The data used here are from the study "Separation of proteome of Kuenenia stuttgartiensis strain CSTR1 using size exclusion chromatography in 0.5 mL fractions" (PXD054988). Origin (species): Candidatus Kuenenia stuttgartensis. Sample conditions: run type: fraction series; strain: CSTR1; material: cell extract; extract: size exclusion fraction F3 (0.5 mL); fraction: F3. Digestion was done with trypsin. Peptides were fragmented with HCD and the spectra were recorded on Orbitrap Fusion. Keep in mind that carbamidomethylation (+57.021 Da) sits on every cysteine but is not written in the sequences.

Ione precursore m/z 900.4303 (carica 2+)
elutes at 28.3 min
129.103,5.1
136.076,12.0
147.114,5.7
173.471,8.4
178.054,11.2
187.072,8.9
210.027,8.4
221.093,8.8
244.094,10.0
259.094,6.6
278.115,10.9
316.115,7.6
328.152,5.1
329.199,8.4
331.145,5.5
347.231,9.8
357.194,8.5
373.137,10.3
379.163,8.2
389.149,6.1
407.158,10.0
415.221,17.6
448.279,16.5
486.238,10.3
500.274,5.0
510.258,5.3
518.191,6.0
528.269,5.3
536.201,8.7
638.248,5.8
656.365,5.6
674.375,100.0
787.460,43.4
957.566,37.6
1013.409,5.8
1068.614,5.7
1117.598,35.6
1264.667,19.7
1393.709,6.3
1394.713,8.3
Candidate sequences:
1) YGGEEFCGILPETSLK (99%)
Modified residues: only the fixed ones
Calculated mass: 1798.8448 Da
Intensity explained: 82%
Cleavages seen: 11 of 15
Measured neutral mass: 1798.846 Da
What each peak is: 147.11 is y1, 347.23 is y3, 448.28 is y4, 674.38 is y6, 787.46 is y7, 957.57 is y9, 1117.60 is y10, 1264.67 is y11, 1393.71 is y12, 221.09 is b2, 278.12 is b3, 407.16 is b4, 536.20 is b5, 1013.41 is b9, 129.10 is y1-H2O, 656.37 is y6-H2O, 389.15 is b4-H2O, 518.19 is b5-H2O, 379.16 is a4, 187.07 is int(GE), 244.09 is int(GGE), 259.09 is int(EE), 316.12 is int(GEE), 328.15 is int(PET), 331.15 is int(CGI), 373.14 is int(GGEE), 528.27 is int(PETSL), 136.08 is imm Y, 1394.71 is y12 iso1